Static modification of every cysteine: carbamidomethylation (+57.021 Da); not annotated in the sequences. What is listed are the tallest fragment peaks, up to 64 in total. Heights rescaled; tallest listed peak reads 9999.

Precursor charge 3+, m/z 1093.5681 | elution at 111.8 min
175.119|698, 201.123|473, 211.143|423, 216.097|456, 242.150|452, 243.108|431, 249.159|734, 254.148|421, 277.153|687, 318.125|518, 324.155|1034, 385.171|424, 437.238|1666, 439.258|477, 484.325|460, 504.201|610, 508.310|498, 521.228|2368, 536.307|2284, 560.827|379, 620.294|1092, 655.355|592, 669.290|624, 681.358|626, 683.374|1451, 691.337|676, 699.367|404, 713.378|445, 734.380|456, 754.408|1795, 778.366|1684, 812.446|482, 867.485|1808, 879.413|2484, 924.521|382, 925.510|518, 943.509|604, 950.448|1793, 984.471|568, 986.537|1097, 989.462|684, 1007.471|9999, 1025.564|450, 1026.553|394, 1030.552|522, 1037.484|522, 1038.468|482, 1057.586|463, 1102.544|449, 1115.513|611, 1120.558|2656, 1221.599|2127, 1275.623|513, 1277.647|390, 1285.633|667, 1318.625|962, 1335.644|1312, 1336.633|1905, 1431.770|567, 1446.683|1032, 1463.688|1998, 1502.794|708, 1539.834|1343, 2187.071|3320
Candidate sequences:
1. IYPPELVFALGTLSSNIQNTIGATSAVWCR (very high, 99%)
Chemical formula: C148H232N38O44S; Monoisotopic mass: 3277.6805 Da; Cleavages seen: 16 of 29; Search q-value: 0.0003; Source protein: Cytosol aminopeptidase (g.23098, A0A1B6G7K8); Order taken from the database: I1-Y2, P3-L6, F8-A9, L10-I17, W28-C29
Fragment annotation: y1 = 175.119, int(LS) = 201.123, int(NT) = 216.097, int(IQ) = 242.150, int(QN) = 243.108, a2 = 249.159, b2 = 277.153, y2-NH3 = 318.125, int(PPE) = 324.155, int(PPEL) = 437.238, y3-NH3 = 504.201, y3 = 521.228, int(PPELV) = 536.307, y4 = 620.294, int(PPELVF) = 683.374, y5 = 691.337, b6 = 713.378, y6 = 778.366, b7 = 812.446, y7 = 879.413, y8 = 950.448, y9-H2O = 989.462, y9 = 1007.471, b9 = 1030.552, y10-H2O = 1102.544, y10 = 1120.558, y11 = 1221.599, y12-NH3 = 1318.625, y12 = 1335.644, y13-NH3 = 1446.683, y13 = 1463.688

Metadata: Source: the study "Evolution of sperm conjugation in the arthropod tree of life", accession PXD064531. For digestion, trypsin was used. What were the spectra measured on? Orbitrap Fusion Lumos.